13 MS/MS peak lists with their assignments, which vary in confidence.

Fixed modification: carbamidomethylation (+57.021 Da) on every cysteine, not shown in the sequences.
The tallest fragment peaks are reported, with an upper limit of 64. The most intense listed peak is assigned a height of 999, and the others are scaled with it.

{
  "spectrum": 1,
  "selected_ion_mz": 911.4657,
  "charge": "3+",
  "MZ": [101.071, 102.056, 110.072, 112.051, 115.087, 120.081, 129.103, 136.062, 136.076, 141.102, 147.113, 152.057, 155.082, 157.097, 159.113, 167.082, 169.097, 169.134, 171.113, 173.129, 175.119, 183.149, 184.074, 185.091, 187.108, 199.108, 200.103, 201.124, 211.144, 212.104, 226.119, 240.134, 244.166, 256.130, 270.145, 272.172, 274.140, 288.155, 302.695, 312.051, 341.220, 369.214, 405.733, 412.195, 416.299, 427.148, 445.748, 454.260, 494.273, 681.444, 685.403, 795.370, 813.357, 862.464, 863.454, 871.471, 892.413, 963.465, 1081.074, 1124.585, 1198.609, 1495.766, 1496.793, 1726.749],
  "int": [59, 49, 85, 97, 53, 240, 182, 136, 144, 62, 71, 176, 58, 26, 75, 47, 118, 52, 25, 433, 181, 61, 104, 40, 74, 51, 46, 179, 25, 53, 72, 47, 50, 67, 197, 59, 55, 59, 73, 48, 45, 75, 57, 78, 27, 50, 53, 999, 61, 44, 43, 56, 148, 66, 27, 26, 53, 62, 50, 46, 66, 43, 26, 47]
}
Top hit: SISVSPALSGLGS[Phospho]PSLGPTSNGPGDRLK via the M+1 peak
Estimated confidence: toss-up
Other possibilities: SISVSPALSGLGSPS[Phospho]LGPTSNGPGDRLK via the M+1 peak - long shot; SISVSPALS[Phospho]GLGSPSLGPTSNGPGDRLK via the M+1 peak - long shot; SISVS[Phospho]PALSGLGSPSLGPTSNGPGDRLK via the M+1 peak - long shot
Marked peaks (top candidate): 173.129 a2, 270.145 b3-18, 129.103 y1-18, 201.124 b2, 369.214 b4-18, 147.113 y1, 256.130 internal SPA, 1198.609 y12, 288.155 b3, 274.140 internal SVS, 212.104 internal GPG, 1124.585 y11-17, 1495.766 y15, 685.403 y6, 416.299 y3

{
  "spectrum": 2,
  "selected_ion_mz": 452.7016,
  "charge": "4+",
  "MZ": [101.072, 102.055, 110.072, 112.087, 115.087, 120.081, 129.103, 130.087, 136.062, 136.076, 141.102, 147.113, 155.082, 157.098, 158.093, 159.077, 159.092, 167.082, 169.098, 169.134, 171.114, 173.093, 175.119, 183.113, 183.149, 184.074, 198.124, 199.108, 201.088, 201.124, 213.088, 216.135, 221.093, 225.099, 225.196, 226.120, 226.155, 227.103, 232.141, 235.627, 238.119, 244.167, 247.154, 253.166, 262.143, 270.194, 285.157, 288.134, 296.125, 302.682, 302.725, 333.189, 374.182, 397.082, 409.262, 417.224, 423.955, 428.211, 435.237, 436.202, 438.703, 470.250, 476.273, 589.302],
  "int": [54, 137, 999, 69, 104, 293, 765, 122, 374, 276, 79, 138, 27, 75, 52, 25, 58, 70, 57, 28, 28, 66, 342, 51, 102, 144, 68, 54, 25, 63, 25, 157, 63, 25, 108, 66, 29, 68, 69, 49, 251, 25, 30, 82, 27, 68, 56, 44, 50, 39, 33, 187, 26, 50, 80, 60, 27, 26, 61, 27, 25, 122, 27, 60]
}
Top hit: IRHS[Phospho]QETENYHTGR
Estimated confidence: likely
Other possibilities: IRHSQET[Phospho]ENYHTGR - long shot
Marked peaks (top candidate): 110.072 Imm-H, 175.119 y1, 136.076 Imm-Y, 333.189 y3, 102.055 Imm-E, 470.250 y4, 253.166 b2-17, 112.087 Imm-R-17, 232.141 y2, 270.194 b2, 101.072 Imm-Q, 158.093 y1-17, 235.627 y4^2, 476.273 b4-98, 428.211 p-98^4, 374.182 y6^2, 438.703 y7^2

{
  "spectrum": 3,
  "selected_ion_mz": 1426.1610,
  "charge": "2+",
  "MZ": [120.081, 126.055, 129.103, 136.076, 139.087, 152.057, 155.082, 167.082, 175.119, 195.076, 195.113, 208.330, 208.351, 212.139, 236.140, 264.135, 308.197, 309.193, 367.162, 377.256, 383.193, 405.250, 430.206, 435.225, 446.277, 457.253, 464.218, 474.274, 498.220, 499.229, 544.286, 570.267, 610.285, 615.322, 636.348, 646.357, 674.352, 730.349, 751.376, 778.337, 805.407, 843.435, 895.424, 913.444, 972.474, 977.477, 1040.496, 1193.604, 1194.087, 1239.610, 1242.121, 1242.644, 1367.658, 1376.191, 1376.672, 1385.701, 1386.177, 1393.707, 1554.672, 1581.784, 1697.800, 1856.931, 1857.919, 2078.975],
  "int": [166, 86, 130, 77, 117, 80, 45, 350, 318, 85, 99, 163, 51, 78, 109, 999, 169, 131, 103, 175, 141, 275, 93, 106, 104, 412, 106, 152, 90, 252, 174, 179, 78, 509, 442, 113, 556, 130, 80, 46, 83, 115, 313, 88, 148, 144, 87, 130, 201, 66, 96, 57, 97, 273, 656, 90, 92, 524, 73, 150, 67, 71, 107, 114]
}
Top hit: AES[Phospho]PPPLPGIDDGMPGPAVELDASPANR via the M+1 peak
Estimated confidence: near certain
Other possibilities: n/a
Marked peaks: 1376.672 p-98^2, 674.352 b7-98, 1393.707 y14, 615.322 y6, 457.253 y4, 175.119 y1, 405.250 internal PPPL, 544.286 y5, 308.197 internal PPL, 1581.784 y16, 972.474 y9, 383.193 internal PGID, 1193.604 y24^2, 730.349 y7, 843.435 y8, 2078.975 y21, 464.218 b5-98, 367.162 b4-98, 1242.121 y25^2, 498.220 internal PGIDD, 1554.672 b15

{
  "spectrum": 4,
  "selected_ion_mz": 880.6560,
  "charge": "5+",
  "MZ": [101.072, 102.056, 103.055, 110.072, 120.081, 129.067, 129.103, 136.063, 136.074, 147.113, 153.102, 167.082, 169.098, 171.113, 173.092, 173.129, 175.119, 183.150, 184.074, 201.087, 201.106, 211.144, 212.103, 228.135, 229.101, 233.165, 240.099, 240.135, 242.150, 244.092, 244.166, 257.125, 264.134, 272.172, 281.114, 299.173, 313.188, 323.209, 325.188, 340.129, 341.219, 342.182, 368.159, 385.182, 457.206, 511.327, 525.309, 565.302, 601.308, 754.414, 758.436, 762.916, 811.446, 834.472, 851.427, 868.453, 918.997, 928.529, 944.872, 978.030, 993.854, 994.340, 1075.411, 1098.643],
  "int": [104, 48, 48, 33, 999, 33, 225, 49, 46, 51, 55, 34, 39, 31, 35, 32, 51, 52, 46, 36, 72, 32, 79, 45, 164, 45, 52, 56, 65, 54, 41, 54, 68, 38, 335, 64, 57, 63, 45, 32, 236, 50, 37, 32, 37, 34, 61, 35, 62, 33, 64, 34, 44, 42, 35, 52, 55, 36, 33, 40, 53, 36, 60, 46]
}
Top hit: LQGLVNENVQPMLPNLSELGAKPPQRPVT[Phospho]PPKAPT[Phospho]PSPPK via the M+2 peak
Estimated confidence: toss-up
Other possibilities: LQGLVNENVQPMLPNLS[Phospho]ELGAKPPQRPVTPPKAPT[Phospho]PSPPK via the M+2 peak - long shot; LQGLVNENVQPMLPNLSELGAKPPQRPVT[Phospho]PPKAPTPS[Phospho]PPK via the M+2 peak - long shot
Marked peaks (top candidate): 341.219 y3, 129.103 y1-18, 101.072 Imm-Q, 242.150 b2, 299.173 b3, 323.209 y3-18, 525.309 y5, 868.453 b8, 147.113 y1, 102.056 Imm-E, 244.166 y2, 851.427 b8-17, 511.327 b5, 754.414 b7, 171.113 y3^2

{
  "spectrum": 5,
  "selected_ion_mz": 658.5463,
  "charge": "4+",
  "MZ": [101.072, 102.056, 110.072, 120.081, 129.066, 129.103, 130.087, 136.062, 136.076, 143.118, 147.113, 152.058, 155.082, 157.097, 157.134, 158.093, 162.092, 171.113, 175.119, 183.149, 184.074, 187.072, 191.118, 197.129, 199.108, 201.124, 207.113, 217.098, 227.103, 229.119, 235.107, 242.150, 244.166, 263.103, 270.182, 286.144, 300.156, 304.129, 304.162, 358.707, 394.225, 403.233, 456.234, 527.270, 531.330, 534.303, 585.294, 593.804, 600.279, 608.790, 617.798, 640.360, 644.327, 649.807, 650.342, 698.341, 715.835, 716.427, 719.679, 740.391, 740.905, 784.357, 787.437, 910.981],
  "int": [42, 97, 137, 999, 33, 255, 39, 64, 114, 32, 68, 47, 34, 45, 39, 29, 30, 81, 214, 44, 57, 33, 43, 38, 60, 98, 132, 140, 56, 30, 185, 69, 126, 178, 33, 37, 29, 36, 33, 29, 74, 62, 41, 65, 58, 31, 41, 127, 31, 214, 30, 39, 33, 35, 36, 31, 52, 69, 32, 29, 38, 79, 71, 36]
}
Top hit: FDLGALM[Oxidation]SLHGES[Phospho]GSDEAGQKVER via the M+2 peak
Estimated confidence: toss-up
Other possibilities: FDLGALM[Oxidation]SLHGESGS[Phospho]DEAGQKVER via the M+2 peak - toss-up
Marked peaks (top candidate): 120.081 Imm-F, 175.119 y1, 235.107 a2, 263.103 b2, 110.072 Imm-H, 201.124 internal SL, 102.056 Imm-E, 171.113 internal LG, 784.357 y15-98^2, 394.225 y7^2, 787.437 y7, 242.150 internal LGA, 403.233 y3, 531.330 y4, 715.835 y14-98^2, 101.072 Imm-Q, 304.162 y2, 129.066 internal GA, 187.072 internal GE, 143.118 internal LG-28, 229.119 internal DL, 358.707 y6^2, 158.093 y1-17

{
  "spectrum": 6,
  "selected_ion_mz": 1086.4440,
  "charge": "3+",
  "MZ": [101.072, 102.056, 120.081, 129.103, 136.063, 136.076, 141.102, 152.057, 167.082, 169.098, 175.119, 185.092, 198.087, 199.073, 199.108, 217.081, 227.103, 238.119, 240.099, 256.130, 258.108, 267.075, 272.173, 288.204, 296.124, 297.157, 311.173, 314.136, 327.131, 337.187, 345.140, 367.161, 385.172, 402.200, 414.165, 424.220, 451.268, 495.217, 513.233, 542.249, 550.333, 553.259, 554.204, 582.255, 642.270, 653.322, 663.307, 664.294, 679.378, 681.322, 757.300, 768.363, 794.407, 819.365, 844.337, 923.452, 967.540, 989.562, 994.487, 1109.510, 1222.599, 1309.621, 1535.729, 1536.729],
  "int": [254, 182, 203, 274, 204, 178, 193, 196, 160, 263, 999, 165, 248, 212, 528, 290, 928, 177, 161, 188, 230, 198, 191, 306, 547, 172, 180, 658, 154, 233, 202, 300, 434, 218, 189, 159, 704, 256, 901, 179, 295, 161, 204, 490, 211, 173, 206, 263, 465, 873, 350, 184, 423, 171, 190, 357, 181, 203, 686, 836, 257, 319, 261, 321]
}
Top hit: S[Phospho]VSEQSVPESAQEDS[Phospho]PESLDAEDEVYIR via the M+2 peak
Estimated confidence: toss-up
Other possibilities: S[Phospho]VSEQS[Phospho]VPESAQEDSPESLDAEDEVYIR via the M+2 peak - long shot; SVS[Phospho]EQSVPESAQEDS[Phospho]PESLDAEDEVYIR via the M+2 peak - long shot; S[Phospho]VSEQSVPES[Phospho]AQEDSPESLDAEDEVYIR via the M+2 peak - long shot
Marked peaks (top candidate): 175.119 y1, 227.103 internal PE, 513.233 b5-98, 1109.510 y9, 451.268 y3, 994.487 y8, 314.136 internal PES, 296.124 internal PES-18, 199.108 internal PE-28, 679.378 y5, 385.172 b4-98, 794.407 y6, 923.452 y7, 1536.729 y13 13C, 1309.621 y11, 288.204 y2, 550.333 y4, 217.081 internal SE, 169.098 b2-98, 1535.729 y13, 1222.599 y10, 101.072 Imm-Q, 258.108 internal EQ, 199.073 internal SE-18, 345.140 internal SEQ, 267.075 b2, 256.130 b3-98, 768.363 y13^2, 102.056 Imm-E, 542.249 internal PESLD, 136.076 Imm-Y, 240.099 internal EQ-18, 327.131 internal SEQ-18

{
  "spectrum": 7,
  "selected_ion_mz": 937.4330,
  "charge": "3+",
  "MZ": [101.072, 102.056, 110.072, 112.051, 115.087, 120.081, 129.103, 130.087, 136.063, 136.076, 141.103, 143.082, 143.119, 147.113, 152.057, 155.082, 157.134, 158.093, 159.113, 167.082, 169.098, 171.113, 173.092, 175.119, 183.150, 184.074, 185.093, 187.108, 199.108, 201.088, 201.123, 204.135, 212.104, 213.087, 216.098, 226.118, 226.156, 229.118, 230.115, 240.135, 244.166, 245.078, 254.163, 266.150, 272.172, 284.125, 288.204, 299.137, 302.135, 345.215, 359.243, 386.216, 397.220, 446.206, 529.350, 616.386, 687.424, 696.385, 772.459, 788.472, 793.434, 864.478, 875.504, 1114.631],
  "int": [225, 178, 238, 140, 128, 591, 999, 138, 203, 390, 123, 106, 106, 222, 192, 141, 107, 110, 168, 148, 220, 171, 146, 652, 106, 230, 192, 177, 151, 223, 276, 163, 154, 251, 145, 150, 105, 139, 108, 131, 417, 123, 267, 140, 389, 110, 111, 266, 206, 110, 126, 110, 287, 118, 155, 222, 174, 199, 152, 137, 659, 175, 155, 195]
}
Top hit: no reliable match

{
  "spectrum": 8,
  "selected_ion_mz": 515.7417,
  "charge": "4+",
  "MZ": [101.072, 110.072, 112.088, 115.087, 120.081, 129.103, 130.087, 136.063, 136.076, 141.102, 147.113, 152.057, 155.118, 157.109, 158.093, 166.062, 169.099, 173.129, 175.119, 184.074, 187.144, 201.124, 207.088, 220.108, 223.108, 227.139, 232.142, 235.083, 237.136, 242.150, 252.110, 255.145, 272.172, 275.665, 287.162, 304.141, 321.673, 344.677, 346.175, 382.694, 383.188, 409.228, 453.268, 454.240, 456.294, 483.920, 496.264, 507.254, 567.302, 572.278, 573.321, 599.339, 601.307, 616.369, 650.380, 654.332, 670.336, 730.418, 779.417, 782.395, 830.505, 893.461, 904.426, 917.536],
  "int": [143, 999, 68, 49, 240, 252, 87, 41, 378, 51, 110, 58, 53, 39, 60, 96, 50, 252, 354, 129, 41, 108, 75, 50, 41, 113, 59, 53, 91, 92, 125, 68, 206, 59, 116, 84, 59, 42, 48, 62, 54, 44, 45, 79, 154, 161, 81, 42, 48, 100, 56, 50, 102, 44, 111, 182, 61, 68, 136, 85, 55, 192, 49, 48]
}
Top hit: IRDS[Phospho]FSQYSLQSASHPR via the M+1 peak
Estimated confidence: toss-up
Other possibilities: IRDSFS[Phospho]QYSLQSASHPR via the M+1 peak - long shot; IRDSFSQYS[Phospho]LQSASHPR via the M+1 peak - long shot; IRDSFSQY[Phospho]SLQSASHPR via the M+1 peak - long shot
Marked peaks (top candidate): 110.072 Imm-H, 136.076 Imm-Y, 175.119 y1, 173.129 internal SL-28, 120.081 Imm-F, 272.172 y2, 654.332 y6, 101.072 Imm-Q, 201.124 internal SL, 601.307 b5-98, 242.150 internal LQ, 782.395 y7, 496.264 y4, 454.240 b4-98, 112.088 Imm-R-17, 255.145 y2-17, 382.694 y7-18^2, 158.093 y1-17, 383.188 y7-17^2, 567.302 y5, 409.228 y3, 344.677 b6-98^2, 157.109 y1-18

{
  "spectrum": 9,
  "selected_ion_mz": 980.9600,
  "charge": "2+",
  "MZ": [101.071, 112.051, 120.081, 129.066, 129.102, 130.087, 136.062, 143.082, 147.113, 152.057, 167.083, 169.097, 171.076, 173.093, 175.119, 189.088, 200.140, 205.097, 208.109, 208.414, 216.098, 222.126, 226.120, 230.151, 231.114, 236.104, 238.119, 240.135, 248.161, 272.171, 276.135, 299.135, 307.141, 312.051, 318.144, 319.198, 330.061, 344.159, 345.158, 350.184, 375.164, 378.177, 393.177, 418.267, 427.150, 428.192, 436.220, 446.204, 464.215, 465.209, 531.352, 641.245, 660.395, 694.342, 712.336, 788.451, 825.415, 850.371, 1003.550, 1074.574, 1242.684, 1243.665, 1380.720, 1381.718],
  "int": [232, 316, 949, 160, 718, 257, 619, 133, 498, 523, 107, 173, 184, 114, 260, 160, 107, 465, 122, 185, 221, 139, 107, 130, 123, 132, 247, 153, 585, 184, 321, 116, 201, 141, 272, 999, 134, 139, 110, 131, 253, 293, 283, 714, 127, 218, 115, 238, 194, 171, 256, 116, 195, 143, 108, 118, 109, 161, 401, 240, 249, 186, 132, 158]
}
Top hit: STFGASS[Phospho]PAASQQEIVATK via the M+1 peak
Estimated confidence: likely
Other possibilities: STFGAS[Phospho]SPAASQQEIVATK via the M+1 peak - long shot
Marked peaks (top candidate): 319.198 y3, 120.081 Imm-F, 129.102 y1-18, 418.267 y4, 248.161 y2, 147.113 y1, 205.097 internal FG, 1003.550 y9, 276.135 internal FGA, 393.177 b4, 318.144 b3-18, 130.087 y1-17, 531.352 y5, 375.164 b4-18, 1074.574 y10, 446.204 b5-18, 101.071 Imm-Q, 216.098 internal SQ, 660.395 y6, 464.215 b5, 171.076 b2-18, 169.097 internal PA, 129.066 internal GA, 189.088 b2, 240.135 internal PAA, 344.159 internal SQQ, 143.082 internal AA, 230.151 y2-18, 788.451 y7, 436.220 a5, 173.093 internal AT

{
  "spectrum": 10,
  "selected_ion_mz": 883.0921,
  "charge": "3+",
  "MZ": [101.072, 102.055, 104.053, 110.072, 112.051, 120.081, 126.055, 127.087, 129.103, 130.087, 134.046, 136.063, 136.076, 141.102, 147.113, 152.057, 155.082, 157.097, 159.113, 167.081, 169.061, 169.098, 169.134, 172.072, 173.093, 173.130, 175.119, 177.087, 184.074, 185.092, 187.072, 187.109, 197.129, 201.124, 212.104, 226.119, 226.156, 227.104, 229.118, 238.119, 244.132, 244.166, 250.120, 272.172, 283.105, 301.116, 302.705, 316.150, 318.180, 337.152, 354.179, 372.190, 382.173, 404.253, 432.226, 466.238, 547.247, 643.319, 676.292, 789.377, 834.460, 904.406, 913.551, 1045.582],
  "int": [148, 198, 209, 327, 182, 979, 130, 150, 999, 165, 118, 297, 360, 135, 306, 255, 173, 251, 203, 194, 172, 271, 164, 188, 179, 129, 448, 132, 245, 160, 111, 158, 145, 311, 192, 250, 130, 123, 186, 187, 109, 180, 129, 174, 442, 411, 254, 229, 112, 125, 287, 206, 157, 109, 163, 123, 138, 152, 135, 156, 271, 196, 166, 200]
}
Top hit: EGNVLAVES[Phospho]PATGEGQNPVEALKEK via the M+1 peak
Estimated confidence: long shot
Other possibilities: EGNVLAVESPAT[Phospho]GEGQNPVEALKEK via the M+1 peak - long shot
Marked peaks (top candidate): 129.103 y1-18, 283.105 b3-18, 301.116 b3, 147.113 y1, 102.055 a1, 169.061 b2-18, 913.551 y8, 130.087 y1-17, 382.173 b4-18, 101.072 Imm-Q, 187.072 b2, 404.253 y3

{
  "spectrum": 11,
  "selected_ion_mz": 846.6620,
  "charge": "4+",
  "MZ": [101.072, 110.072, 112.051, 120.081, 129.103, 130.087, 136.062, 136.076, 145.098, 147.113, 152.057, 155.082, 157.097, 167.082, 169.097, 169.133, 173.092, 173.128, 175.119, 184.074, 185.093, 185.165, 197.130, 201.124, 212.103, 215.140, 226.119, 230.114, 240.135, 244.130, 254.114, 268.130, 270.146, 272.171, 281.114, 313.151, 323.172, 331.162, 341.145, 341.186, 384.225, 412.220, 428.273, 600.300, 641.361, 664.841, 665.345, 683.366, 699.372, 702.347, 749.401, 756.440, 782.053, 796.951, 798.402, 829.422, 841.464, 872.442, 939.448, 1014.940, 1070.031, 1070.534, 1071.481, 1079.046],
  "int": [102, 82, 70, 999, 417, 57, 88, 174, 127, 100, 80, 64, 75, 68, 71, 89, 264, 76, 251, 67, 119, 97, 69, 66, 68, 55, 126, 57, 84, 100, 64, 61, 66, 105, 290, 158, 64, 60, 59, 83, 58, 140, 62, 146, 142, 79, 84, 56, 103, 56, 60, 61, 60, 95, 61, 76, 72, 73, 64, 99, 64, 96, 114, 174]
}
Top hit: TAASVPSSSLQVPSTQSSIQPQFDSLGSS[Phospho]PRR via the M+1 peak
Estimated confidence: toss-up
Other possibilities: TAASVPSSSLQVPSTQSSIQPQFDSLGS[Phospho]SPRR via the M+1 peak - long shot; TAASVPSSSLQVPSTQSSIQPQFDS[Phospho]LGSSPRR via the M+1 peak - long shot
Marked peaks (top candidate): 120.081 Imm-F, 173.092 b2, 175.119 y1, 1079.046 y20-98^2, 313.151 b4-18, 600.300 internal PSSSLQ, 412.220 b5-18, 145.098 a2, 226.119 b3-18, 101.072 Imm-Q, 244.130 b3, 665.345 y12-98^2 13C, 664.841 y12-98^2, 872.442 y16-98^2, 841.464 y8-98, 212.103 internal AAS-18, 155.082 b2-18, 939.448 y8, 428.273 y3, 331.162 b4, 230.114 internal AAS

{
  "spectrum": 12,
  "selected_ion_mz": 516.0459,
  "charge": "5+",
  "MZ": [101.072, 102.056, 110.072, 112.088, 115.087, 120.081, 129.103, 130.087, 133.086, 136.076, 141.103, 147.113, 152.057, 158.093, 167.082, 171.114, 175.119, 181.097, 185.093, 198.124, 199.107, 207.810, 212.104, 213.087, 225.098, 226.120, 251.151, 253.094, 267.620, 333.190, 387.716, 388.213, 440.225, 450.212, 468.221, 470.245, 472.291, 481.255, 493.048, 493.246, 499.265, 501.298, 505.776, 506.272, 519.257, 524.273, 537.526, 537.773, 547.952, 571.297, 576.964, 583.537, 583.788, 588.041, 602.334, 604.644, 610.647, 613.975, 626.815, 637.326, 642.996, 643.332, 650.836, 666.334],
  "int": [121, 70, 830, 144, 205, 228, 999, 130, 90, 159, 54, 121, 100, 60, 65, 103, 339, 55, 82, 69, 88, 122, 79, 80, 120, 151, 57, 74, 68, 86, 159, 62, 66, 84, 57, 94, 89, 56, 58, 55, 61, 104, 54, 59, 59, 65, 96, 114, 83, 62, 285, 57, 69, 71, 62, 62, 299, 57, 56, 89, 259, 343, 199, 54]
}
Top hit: KDSHT[Phospho]PTSANRPGLGSDRVEQSR via the M+1 peak
Estimated confidence: likely
Other possibilities: KDSHTPTS[Phospho]ANRPGLGSDRVEQSR via the M+1 peak - long shot; KDSHTPT[Phospho]SANRPGLGSDRVEQSR via the M+1 peak - long shot
Marked peaks (top candidate): 110.072 Imm-H, 643.332 y18^3 13C, 175.119 y1, 610.647 y17^3, 576.964 y16^3, 642.996 y18^3, 650.836 y12^2, 387.716 y6^2, 226.120 b2-18, 112.088 Imm-R-17, 101.072 Imm-Q, 450.212 b4-18, 547.952 y15^3, 102.056 Imm-E, 440.225 a4, 524.273 y14^3, 158.093 y1-17, 519.257 y4, 468.221 b4, 666.334 b13-98^2

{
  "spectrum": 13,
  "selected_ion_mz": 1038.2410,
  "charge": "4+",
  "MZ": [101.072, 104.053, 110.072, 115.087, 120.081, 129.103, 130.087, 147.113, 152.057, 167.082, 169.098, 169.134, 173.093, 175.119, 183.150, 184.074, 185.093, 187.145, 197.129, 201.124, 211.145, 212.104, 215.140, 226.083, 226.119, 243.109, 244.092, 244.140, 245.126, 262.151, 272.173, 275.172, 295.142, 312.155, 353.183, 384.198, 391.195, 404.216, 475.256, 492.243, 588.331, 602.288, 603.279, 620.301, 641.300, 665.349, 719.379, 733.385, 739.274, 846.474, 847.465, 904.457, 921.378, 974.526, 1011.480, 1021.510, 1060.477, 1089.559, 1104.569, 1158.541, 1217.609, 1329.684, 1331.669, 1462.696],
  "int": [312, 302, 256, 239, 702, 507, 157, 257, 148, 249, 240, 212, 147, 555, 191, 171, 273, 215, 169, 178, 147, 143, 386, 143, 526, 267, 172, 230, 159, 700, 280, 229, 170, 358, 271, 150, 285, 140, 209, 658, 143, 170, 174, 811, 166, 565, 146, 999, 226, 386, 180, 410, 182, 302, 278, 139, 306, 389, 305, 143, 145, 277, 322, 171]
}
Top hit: RSS[Phospho]AAADSIANSNINTTHLDPVDAAIMNQDQIIQTESR via the M+2 peak
Estimated confidence: likely
Other possibilities: RS[Phospho]SAAADSIANSNINTTHLDPVDAAIMNQDQIIQTESR via the M+2 peak - long shot
Marked peaks (top candidate): 733.385 y6, 620.301 y5, 262.151 y2, 492.243 y4, 175.119 y1, 1089.559 y9, 846.474 y7, 312.155 internal DPV, 1331.669 y11, 101.072 Imm-Q, 1060.477 b20^2, 104.053 Imm-M, 974.526 y8, 391.195 y3, 1011.480 b20-98^2, 243.109 internal NQ, 110.072 Imm-H, 244.140 b2, 739.274 b7, 169.134 internal PV-28, 921.378 b9-18, 201.124 internal SI, 603.279 y5-17, 244.092 internal QD, 1462.696 y12, 602.288 y5-18, 197.129 internal PV, 641.300 b7-98, 245.126 y2-17, 384.198 b4-98, 1217.609 y10, 1158.541 b22^2

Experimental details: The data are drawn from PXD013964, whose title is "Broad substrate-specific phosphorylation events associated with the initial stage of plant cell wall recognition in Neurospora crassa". Species of origin: Neurospora crassa. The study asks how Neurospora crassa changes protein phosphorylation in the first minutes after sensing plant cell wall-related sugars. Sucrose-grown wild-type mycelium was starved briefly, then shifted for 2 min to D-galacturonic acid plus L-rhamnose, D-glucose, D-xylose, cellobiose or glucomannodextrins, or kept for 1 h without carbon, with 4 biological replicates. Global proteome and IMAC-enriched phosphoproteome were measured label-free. The proteins underwent trypsin digestion. Mass spectrometer: Q Exactive.